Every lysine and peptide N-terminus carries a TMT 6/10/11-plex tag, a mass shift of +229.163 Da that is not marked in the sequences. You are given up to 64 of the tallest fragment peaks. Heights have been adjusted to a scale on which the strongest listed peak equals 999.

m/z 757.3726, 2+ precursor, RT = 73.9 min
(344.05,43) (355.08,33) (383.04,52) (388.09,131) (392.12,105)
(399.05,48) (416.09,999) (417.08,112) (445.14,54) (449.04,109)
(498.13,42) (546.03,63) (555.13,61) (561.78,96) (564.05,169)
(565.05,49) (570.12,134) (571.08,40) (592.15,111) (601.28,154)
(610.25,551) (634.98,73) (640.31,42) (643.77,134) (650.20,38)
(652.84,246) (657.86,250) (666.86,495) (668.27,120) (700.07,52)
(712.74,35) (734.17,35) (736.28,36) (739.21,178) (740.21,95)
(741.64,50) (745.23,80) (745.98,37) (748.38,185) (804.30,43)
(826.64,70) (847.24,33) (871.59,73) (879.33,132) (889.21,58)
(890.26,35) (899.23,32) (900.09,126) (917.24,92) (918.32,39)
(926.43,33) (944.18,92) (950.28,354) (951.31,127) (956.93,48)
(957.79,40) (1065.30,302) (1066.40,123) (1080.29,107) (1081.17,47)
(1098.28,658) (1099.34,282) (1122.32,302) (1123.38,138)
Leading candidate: GEPGPPDADGPLY
Estimated confidence: very strong, 99%
Modified residues: only the fixed ones
Monoisotopic mass: 1512.7299 Da
Precursor mass error: +0.5 ppm
Share of listed intensity explained: 56%
Backbone bonds with an ion: 7 of 12
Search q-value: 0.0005
From protein: Ribosome-binding protein 1 (RRBP1, Q9P2E9)
Location: 635-647
Species: Homo sapiens
Stretches of unproven order: G1-E2, P3-G4, P6-D7, P11-Y13
Peak identities:
(344.05,43) [?] (355.08,33) [?] (383.04,52) [?] (388.09,131) [a2] (392.12,105) [y3]
(399.05,48) [b2-NH3] (416.09,999) [b2] (417.08,112) [b2 isotope] (445.14,54) [?] (449.04,109) [y4]
(498.13,42) [?] (546.03,63) [y5-H2O] (555.13,61) [?] (561.78,96) [?] (564.05,169) [y5]
(565.05,49) [y5 isotope] (570.12,134) [b4] (571.08,40) [b4 isotope] (592.15,111) [?] (601.28,154) [?]
(610.25,551) [?] (634.98,73) [?] (640.31,42) [?] (643.77,134) [?] (650.20,38) [b5-NH3]
(652.84,246) [?] (657.86,250) [?] (666.86,495) [?] (668.27,120) [?] (700.07,52) [?]
(712.74,35) [?] (734.17,35) [?] (736.28,36) [a6] (739.21,178) [?] (740.21,95) [?]
(741.64,50) [?] (745.23,80) [?] (745.98,37) [?] (748.38,185) [parent-H2O 2+] (804.30,43) [?]
(826.64,70) [?] (847.24,33) [y8] (871.59,73) [?] (879.33,132) [b7] (889.21,58) [?]
(890.26,35) [?] (899.23,32) [?] (900.09,126) [?] (917.24,92) [?] (918.32,39) [?]
(926.43,33) [?] (944.18,92) [y9] (950.28,354) [b8] (951.31,127) [b8 isotope] (956.93,48) [?]
(957.79,40) [?] (1065.30,302) [b9] (1066.40,123) [b9 isotope] (1080.29,107) [y11-H2O] (1081.17,47) [y11-H2O isotope]
(1098.28,658) [y11] (1099.34,282) [y11 isotope] (1122.32,302) [b10] (1123.38,138) [b10 isotope]

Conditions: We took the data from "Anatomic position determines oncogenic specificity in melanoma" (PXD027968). Sample: Homo sapiens. Conditions of this sample: strain: WM3918; material: melanoma cells; genotype: CRKL overexpression; extract: anti-V5 immunoprecipitation; multiplexed groups: V5-tagged CRKL bait (6 replicates) and untagged CRKL control (5 replicates). Enzymatic digestion was performed using trypsin. Fragmentation by CID; spectra measured on Orbitrap Fusion Lumos. MS2 resolution: low (0.5 m/z tolerance).